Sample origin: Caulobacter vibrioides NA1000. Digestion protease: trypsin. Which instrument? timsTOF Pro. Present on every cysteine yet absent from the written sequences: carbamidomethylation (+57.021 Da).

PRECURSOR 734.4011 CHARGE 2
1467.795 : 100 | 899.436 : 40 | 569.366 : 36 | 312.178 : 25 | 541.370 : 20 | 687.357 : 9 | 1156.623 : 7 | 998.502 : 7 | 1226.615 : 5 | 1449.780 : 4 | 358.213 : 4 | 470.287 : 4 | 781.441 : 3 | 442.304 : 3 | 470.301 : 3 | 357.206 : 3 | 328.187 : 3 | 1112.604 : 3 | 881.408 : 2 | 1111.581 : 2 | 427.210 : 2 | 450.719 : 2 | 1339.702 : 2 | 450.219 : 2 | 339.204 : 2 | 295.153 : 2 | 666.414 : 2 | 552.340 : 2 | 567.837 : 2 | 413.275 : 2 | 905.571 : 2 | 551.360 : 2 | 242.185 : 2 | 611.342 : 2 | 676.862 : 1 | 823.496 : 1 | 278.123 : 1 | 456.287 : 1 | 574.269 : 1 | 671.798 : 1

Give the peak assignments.
y2 at 312.178 | y3 at 427.210 | y4 at 574.269 | y5 at 687.357 | y7 at 899.436 | y7 2+ at 450.219 | y8 at 998.502 | y9 at 1111.581 | y10 at 1226.615 | y11 at 1339.702 | b2 at 242.185 | b3 at 357.206 | b4 at 470.301 | b5 at 569.366 | b6 at 666.414 | b7 at 781.441 | b10 at 1156.623 | y2-NH3 at 295.153 | b3-H2O at 339.204 | b5-H2O at 551.360 | b5-NH3 at 552.340 | a4 at 442.304 | a5 at 541.370 | p at 1467.795 | internal DLV at 328.187 | y7 2+ iso1 at 450.719

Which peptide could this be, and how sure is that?
KLDLVPDLFDHR
Est. probability: 99%